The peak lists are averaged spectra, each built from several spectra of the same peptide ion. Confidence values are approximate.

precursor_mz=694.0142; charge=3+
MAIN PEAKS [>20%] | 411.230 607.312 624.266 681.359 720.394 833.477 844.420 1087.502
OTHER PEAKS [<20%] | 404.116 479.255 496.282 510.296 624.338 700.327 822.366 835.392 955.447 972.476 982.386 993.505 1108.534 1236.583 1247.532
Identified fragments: 411.230: y4 | 510.296: y5 | 624.338: y6 | 681.359: y7 | 844.420: y8 | 972.476: y9 | 1087.502: y10 | 1247.532: y11 | 624.266: y11(2+) | 479.255: b4 | 607.312: b5 | 720.394: b6 | 833.477: b7 | 993.505: b8 | 1108.534: b9 | 1236.583: b10 | 700.327: b11(2+) | 835.392: b14(2+) | 955.447: y9-17 | 404.116: internal C(+57.02)DQ
ID: HLEVQLLC(+57.02)DQYGNVAALH (very strong)
Molecular formula: C91H142N26O28S
Calculated monoisotopic mass: 2079.0208 Da
Residues the ladder does not order: H1-V4, A15-H18

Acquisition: The sample derives from Zea mays. Note that fragmentation was by CID.